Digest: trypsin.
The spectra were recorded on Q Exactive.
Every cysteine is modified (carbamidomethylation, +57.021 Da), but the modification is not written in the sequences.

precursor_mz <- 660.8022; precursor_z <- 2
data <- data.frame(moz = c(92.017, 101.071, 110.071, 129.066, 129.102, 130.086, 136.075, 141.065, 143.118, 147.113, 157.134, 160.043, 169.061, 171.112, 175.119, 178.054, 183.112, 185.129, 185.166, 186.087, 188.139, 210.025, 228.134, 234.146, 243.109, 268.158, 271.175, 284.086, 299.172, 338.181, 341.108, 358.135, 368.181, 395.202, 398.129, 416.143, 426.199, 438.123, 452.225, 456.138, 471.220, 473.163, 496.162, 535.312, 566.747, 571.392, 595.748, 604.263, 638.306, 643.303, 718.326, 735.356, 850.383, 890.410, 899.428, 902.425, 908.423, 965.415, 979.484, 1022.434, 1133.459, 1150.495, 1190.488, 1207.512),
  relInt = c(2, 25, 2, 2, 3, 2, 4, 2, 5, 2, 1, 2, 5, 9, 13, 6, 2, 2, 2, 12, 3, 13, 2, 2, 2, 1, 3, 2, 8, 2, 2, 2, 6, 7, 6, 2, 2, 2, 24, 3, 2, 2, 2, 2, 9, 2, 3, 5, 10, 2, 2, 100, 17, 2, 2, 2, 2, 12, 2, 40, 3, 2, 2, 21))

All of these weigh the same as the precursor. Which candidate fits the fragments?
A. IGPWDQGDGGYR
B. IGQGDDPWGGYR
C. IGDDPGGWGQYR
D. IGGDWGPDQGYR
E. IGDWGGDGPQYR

Best fit: B
Looking at matched b and y ions, we get 8 for A, 16 for B, 6 for C, 10 for D and 8 for E.

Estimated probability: 99%
Fragment ions: 101.071 is imm(Q), 136.075 is imm(Y), 143.118 is a_2, 171.112 is b_2, 175.119 is y_1, 186.087 is GQ internal, 243.109 is GQG internal, 271.175 is a_3, 299.172 is b_3, 338.181 is y_2, 358.135 is GQGD internal, 368.181 is y_6^2+, 395.202 is y_3, 416.143 is QGDD internal, 452.225 is y_4, 471.220 is b_5, 566.747 is y_10-H2O^2+, 595.748 is y_11-NH3^2+, 604.263 is y_11^2+, 638.306 is y_5, 718.326 is y_6-NH3, 735.356 is y_6, 850.383 is y_7, 965.415 is y_8, 1022.434 is y_9, 1133.459 is y_10-NH3, 1150.495 is y_10, 1190.488 is y_11-NH3, 1207.512 is y_11